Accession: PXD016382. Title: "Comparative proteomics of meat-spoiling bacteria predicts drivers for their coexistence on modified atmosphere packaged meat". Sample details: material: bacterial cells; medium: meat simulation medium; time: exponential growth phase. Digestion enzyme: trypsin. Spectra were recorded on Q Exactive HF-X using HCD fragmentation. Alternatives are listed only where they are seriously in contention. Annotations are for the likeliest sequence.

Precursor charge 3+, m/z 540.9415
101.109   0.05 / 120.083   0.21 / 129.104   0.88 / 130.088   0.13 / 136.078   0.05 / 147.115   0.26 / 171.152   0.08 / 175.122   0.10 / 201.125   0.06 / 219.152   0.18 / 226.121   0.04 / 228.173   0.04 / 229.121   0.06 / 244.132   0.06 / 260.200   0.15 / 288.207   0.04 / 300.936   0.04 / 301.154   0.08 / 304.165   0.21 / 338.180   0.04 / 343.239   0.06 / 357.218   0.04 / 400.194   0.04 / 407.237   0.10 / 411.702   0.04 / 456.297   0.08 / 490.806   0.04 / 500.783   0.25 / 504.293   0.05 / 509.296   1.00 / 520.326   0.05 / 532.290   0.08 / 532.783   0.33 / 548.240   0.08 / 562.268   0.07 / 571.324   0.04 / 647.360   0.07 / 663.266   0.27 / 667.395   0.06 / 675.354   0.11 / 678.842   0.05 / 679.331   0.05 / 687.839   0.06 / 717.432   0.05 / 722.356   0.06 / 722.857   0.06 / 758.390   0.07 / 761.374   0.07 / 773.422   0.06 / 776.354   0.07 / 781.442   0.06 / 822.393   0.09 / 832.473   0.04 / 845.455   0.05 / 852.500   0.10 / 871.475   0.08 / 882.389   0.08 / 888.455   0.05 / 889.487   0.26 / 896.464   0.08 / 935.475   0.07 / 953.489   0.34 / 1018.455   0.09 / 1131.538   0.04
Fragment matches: 101.109 [imm(K)], 120.083 [imm(F)], 175.122 [y1], 219.152 [a2], 304.165 [y2], 548.240 [y4], 663.266 [y5], 678.842 [y11-H2O^2+], 679.331 [y11-NH3^2+], 687.839 [y11^2+], 761.374 [y12^2+], 776.354 [y6], 845.455 [b7], 1018.455 [y8], 1131.538 [y9]
Best hit: VFDKINQIDEDER
Assignment confidence: 0.99
Lower-ranked matches: n/a
PTMs: none; Molecular formula: C69H109N19O26; Mass error: +14.5 ppm; Intensity explained: 21%; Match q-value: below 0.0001; From protein: Kinase (KII88_00215, A0AB35FXA8); Position in protein: 87-99; Species: Leuconostoc gelidum; Precursor neutral mass: 1619.803 Da; Order taken from the database: D3-K4, N6-Q7, E10-D11
Probable co-eluting peptide: KGDNFIM(ox)LK/2 at m/z 541.30, with 147.115 [y1], 260.200 [y2], 301.154 [b3], 407.237 [y3], 520.326 [y4], 562.268 [b5], 667.395 [y5], 675.354 [b6], 781.442 [y6], 822.393 [b7], 896.464 [y7], 935.475 [b8], 953.489 [y8]